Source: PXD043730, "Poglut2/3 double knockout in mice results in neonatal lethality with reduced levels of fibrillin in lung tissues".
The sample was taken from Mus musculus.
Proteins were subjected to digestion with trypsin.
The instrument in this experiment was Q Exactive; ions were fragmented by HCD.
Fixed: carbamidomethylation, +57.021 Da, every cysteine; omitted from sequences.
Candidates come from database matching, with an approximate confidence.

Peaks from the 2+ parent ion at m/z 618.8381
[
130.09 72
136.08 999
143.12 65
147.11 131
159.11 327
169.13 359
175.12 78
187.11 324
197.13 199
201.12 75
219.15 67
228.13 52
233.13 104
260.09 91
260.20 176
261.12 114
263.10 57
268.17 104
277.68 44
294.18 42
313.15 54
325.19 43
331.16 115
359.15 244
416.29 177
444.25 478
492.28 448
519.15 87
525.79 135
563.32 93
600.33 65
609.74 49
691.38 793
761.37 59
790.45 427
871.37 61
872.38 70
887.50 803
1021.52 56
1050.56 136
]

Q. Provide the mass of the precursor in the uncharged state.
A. First m/z − 1.00728, then × 2: 1235.662 Da.

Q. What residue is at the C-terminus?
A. Lysine, i.e. K.

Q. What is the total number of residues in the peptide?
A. Its length is 12 residues.

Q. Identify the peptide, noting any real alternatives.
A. SVYPVAGAPTFK
ID confidence: high

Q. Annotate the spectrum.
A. 130.09 y1-NH3, 136.08 Y immonium, 147.11 y1, 159.11 a2, 169.13 int. PV-CO, 187.11 b2, 197.13 int. PV, 228.13 int. VAG, 233.13 int. YP-CO, 261.12 int. YP, 268.17 int. PVA, 294.18 y2, 325.19 int. PVAG, 444.25 y9 2+, 492.28 y4, 525.79 y10 2+, 563.32 y5, 691.38 y7, 790.45 y8, 887.50 y9, 1050.56 y10

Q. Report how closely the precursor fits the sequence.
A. With a calculated m/z of 618.8348, the error comes to +5.4 ppm.

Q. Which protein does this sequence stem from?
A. Semaphorin-3D (Sema3d, Q8BH34), residues 430 to 441.

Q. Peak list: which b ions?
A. b2.